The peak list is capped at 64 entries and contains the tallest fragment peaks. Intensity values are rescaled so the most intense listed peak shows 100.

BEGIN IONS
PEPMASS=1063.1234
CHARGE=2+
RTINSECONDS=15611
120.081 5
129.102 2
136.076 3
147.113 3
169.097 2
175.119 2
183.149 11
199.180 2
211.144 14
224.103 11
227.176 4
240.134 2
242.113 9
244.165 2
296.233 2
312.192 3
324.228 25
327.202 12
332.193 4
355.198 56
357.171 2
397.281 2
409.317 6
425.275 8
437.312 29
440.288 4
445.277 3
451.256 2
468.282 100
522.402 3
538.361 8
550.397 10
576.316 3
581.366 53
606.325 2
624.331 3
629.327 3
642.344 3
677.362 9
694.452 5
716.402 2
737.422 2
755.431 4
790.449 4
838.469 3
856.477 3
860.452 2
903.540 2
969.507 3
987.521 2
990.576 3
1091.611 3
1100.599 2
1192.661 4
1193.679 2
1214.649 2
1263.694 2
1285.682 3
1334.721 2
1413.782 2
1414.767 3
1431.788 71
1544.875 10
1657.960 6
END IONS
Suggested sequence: (carb)-TPIIIIPAATTSLITMLNAK - confident
Modified residues: carbamylation on the N-terminus
Calculated monoisotopic mass: 2124.2228 Da
From protein: Parafibromin (CDC73, Q6P1J9)
Measured neutral mass: 2124.232 Da
Annotation: y_1 = 147.113, y_3 = 332.193, y_4 = 445.277, y_5 = 576.316, y_6 = 677.362, y_7 = 790.449, y_8 = 903.540, y_9 = 990.576, y_10 = 1091.611, y_11 = 1192.661, y_12 = 1263.694, y_13 = 1334.721, y_14 = 1431.788, y_14(2+) = 716.402, y_15 = 1544.875, y_16 = 1657.960, b_2 = 242.113, b_3 = 355.198, b_4 = 468.282, b_5 = 581.366, b_6 = 694.452, y_1-H2O = 129.102, y_14-H2O = 1413.782, y_14-NH3 = 1414.767, b_2-H2O = 224.103, a_3 = 327.202, a_4 = 440.288, int(PA) = 169.097, int(PI-CO) = 183.149, int(II-CO) = 199.180, int(PI) = 211.144, int(II) = 227.176, int(PAA) = 240.134, int(PII) = 324.228, int(PIII) = 437.312, int(PIIII) = 550.397

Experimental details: The material is from Homo sapiens. The sample: material: cell line; strain: SNU119. Digestion of the proteins employed trypsin. Spectra were acquired by HCD fragmentation.